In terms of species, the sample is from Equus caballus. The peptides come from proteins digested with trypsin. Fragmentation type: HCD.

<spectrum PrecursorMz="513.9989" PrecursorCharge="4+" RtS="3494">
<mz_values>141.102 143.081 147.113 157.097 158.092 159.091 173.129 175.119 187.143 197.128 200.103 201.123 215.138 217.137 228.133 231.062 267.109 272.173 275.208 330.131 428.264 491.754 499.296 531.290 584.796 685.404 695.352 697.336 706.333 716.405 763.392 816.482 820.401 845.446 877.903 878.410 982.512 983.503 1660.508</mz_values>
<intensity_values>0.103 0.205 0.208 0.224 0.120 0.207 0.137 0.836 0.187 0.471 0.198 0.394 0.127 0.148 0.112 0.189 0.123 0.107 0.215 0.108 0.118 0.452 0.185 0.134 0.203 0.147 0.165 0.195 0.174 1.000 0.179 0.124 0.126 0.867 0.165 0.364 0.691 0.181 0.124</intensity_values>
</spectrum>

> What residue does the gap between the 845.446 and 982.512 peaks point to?
The spacing of 137.066 matches histidine (H), whose residue mass is 137.059.

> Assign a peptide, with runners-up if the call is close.
AAGVDDLENWHEGKENIR (prob. 0.99)

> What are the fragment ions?
143.081 b2; 157.097 internal-GV; 158.092 y1-NH3; 159.091 W immonium; 175.119 y1; 200.103 b3; 228.133 internal-NI; 231.062 internal-DD; 267.109 internal-HE; 330.131 internal-VDD; 491.754 y8(2+); 531.290 y4; 584.796 y9(2+); 697.336 y11-H2O(2+); 706.333 y11(2+); 716.405 y6; 820.401 y13(2+); 845.446 y7; 877.903 y14(2+); 982.512 y8

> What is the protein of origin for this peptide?
Cytosol aminopeptidase (LAP3, A0A3Q2HRL1), residues 131 to 148 (shared; other genes: 1).